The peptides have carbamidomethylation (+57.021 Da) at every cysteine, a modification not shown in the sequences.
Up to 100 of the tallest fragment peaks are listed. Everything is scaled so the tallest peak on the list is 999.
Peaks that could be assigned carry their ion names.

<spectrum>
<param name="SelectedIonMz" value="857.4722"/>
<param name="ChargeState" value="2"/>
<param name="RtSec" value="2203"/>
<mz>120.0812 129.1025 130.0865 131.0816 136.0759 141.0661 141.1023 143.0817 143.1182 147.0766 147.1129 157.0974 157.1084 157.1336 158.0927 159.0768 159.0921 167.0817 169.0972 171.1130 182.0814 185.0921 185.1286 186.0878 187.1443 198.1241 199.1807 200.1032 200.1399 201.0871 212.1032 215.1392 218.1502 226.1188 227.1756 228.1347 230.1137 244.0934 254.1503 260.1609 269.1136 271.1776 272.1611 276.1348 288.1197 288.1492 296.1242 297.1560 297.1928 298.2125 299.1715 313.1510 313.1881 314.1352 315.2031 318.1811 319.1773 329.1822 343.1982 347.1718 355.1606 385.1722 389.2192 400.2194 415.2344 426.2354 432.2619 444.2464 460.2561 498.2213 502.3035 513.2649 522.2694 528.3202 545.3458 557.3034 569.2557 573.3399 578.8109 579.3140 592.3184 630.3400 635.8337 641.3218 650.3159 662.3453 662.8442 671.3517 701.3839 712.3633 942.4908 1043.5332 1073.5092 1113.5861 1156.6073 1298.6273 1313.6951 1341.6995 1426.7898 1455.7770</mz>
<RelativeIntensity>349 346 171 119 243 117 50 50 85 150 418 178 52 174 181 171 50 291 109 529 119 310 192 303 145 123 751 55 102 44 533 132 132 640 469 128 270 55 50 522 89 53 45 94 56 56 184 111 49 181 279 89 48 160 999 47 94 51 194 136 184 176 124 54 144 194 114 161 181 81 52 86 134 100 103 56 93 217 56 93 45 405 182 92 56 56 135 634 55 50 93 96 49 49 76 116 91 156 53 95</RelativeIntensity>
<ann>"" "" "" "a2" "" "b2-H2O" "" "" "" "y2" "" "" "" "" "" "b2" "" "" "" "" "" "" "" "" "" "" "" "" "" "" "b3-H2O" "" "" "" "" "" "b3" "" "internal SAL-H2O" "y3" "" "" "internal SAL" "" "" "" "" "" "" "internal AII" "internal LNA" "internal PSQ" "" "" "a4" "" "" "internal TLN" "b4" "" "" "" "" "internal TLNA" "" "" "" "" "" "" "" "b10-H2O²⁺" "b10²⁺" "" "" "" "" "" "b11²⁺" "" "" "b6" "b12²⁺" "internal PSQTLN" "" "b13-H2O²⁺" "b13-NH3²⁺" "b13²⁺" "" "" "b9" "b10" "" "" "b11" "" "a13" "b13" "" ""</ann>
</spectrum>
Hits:
1. ASALMRPSQTLNAIIGA (99%)
Modifications: none
Formula: C73H128N22O23S
Precursor error: +3.2 ppm
Backbone bonds with an ion: 11 of 16
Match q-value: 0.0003
Order not fixed by the main ion series: A1-S2, M5-R6, P7-Q9, G16-A17

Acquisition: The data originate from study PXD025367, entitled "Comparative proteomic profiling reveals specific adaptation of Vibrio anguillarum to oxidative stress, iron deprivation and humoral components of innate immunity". The biological material was derived from Vibrio anguillarum. The digestion used trypsin. These are HCD spectra acquired on Q Exactive.